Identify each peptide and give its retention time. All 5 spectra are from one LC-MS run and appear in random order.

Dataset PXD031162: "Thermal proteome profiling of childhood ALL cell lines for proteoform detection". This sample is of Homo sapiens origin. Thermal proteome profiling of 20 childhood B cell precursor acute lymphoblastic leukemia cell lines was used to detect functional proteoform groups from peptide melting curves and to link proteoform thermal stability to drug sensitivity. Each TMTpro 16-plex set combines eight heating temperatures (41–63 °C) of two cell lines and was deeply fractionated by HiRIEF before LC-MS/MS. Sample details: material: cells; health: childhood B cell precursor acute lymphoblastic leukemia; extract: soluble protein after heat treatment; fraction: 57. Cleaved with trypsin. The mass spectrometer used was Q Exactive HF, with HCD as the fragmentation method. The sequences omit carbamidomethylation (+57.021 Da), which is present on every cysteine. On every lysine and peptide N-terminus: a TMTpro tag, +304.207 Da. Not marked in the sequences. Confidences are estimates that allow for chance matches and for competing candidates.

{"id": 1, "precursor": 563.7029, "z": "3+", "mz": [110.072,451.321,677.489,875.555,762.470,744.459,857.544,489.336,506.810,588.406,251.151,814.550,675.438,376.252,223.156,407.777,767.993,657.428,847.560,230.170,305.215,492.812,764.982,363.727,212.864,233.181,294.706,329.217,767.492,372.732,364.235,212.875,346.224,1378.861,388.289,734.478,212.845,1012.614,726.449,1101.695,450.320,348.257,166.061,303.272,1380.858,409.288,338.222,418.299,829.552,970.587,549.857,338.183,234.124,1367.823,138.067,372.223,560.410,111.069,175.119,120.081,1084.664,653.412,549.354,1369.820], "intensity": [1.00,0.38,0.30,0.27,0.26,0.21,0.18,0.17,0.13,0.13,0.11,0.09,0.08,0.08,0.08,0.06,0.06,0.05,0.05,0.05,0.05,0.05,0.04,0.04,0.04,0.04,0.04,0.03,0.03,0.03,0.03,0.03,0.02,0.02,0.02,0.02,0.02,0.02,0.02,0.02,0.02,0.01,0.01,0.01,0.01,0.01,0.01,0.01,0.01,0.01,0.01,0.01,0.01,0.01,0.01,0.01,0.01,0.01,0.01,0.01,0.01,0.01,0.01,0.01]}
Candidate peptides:
#1 ALVSSLHLLK, probability 99%
Fragment annotation:
110.07,immonium H
451.32,y1
677.49,y3
875.56,b6
762.47,b5
744.46,b5-H2O
857.54,b6-H2O
489.34,b2
506.81,b7++
588.41,b3
251.15,internal LH
814.55,y4
675.44,b4
376.25,b1
223.16,internal LH-CO
407.78,y4++
657.43,y9++
847.56,a6
305.22,tag ion
364.24,internal LHL
734.48,a5
1012.61,b7
1101.70,y7
348.26,a1
338.18,internal SLH
560.41,a3
1084.66,y7-NH3
RT: 45.9 min

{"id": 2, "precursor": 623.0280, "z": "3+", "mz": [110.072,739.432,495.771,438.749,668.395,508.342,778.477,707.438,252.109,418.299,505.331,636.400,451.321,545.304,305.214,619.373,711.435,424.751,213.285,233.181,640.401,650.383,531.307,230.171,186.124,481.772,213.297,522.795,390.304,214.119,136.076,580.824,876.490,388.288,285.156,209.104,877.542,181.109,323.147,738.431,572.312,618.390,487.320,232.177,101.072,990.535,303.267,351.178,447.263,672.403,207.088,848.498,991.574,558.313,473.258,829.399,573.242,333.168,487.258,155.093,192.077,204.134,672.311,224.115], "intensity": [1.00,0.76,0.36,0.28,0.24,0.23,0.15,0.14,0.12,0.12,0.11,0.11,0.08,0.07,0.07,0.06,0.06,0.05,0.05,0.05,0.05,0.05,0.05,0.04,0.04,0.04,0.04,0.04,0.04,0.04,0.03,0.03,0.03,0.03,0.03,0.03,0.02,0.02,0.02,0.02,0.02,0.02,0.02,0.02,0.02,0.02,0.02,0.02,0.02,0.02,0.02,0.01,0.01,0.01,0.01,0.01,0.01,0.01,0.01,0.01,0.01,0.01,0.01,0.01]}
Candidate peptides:
#1 ISYAHNVAAQGK, probability 99%
Fragment annotation:
110.07,immonium H
739.43,b4
495.77,b6++
438.75,b5++
668.40,b3
508.34,y2
778.48,y5
707.44,y4
252.11,internal HN
418.30,b1
505.33,b2
636.40,y3
451.32,y1
545.30,b7++
305.21,tag ion
619.37,y3-NH3
711.44,a4
640.40,a3
650.38,b3-H2O
186.12,internal NV-CO
390.30,a1
214.12,internal NV
136.08,immonium Y
580.82,b8++
876.49,b5
285.16,internal NVA
209.10,internal AH
877.54,y6
181.11,internal AH-CO
323.15,internal AHN
572.31,b8-NH3++
618.39,y3-H2O
487.32,b2-H2O
101.07,immonium Q
990.54,b6
351.18,internal HNV
848.50,a5
487.26,b6-NH3++
224.12,internal HN-CO
RT: 27.3 min

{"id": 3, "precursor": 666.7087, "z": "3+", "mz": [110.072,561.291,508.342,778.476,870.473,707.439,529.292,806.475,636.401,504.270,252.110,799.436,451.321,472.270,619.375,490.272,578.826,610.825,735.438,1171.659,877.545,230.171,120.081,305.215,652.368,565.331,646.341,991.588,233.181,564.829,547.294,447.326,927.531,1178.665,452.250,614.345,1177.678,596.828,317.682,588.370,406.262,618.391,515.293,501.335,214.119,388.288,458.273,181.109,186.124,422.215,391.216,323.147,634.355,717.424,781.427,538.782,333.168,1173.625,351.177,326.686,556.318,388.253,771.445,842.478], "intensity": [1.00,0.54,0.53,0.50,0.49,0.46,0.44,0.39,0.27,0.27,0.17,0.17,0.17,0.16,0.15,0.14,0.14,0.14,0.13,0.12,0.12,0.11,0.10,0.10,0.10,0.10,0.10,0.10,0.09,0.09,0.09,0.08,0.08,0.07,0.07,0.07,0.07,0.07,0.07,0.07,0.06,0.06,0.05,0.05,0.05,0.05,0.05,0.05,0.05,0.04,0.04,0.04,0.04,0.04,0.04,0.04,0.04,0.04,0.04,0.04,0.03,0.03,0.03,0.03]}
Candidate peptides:
#1 M(ox)ISFAHNVAAQGK, probability 99%
Fragment annotation:
110.07,immonium H
561.29,b7++
508.34,y2
778.48,y5
870.47,b5
707.44,y4
806.48,b5-CH4SO
636.40,y3
504.27,b6++
252.11,internal HN
799.44,b4
451.32,y1
619.38,y3-NH3
610.83,b8++
735.44,b4-CH4SO
877.55,y6
120.08,immonium F
305.22,tag ion
652.37,b3
565.33,b2
646.34,b9++
991.59,y7
564.83,y8++
452.25,b1
588.37,b3-CH4SO
618.39,y3-H2O
501.34,b2-CH4SO
214.12,internal NV
186.12,internal NV-CO
422.22,internal AHNV
323.15,internal AHN
634.36,b3-H2O
781.43,b4-H2O
351.18,internal HNV
556.32,y8-NH3++
771.45,a4
842.48,a5
RT: 30.9 min

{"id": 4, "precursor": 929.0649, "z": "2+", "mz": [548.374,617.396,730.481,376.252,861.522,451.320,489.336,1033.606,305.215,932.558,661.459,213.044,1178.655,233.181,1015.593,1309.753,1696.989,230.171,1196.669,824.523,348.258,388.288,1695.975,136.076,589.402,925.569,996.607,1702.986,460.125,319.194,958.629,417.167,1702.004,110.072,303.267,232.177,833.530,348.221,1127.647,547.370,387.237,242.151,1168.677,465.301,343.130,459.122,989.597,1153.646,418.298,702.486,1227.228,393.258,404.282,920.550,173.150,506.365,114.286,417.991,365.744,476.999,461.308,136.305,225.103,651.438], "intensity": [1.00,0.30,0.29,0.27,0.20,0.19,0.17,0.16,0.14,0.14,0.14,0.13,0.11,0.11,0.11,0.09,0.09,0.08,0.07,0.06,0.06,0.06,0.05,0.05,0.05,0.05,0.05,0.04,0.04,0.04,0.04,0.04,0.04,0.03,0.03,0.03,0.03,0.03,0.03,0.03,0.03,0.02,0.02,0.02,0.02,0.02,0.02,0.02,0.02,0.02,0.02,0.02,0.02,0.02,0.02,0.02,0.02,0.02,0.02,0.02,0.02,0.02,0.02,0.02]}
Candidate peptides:
#1 ALQLMATYLPK, probability 99%
Fragment annotation:
548.37,y2
617.40,b3
730.48,b4
376.25,b1
861.52,b5
451.32,y1
489.34,b2
1033.61,b7
305.22,tag ion
932.56,b6
661.46,y3
1178.66,b8-H2O
1015.59,b7-H2O
1309.75,b9
1196.67,b8
824.52,y4
348.26,a1
136.08,immonium Y
589.40,a3
925.57,y5
996.61,y6
833.53,a5
1127.65,y7
242.15,internal LQ
1168.68,a8
702.49,a4
920.55,p-NH3++
RT: 54.1 min

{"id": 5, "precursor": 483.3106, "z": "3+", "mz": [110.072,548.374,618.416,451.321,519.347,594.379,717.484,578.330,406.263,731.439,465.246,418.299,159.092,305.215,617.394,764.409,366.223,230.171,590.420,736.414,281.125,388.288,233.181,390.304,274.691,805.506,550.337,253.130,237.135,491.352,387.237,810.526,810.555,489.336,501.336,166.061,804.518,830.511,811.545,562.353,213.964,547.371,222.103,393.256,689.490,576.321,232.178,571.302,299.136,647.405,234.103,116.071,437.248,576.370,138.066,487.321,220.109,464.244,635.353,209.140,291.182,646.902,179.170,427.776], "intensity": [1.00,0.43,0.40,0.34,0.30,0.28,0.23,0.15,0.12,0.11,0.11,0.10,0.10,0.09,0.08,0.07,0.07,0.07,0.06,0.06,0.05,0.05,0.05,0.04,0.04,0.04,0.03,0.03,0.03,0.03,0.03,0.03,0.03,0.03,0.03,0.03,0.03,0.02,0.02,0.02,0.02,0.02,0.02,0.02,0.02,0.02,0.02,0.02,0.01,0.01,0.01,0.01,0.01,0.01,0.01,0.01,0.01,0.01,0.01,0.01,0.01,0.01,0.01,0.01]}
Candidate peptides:
#1 TLVVHE(me)K, probability 90%
Fragment annotation:
110.07,immonium H
618.42,b3
451.32,y1
519.35,b2
594.38,y2
717.48,b4
406.26,b1
731.44,y3
305.22,tag ion
366.22,y3++
590.42,a3
281.13,internal HE(me)
253.13,internal HE(me)-CO
237.14,internal VH
491.35,a2
501.34,b2-H2O
830.51,y4
689.49,a4
576.37,y2-H2O
209.14,internal VH-CO
427.78,b5++
RT: 29.9 min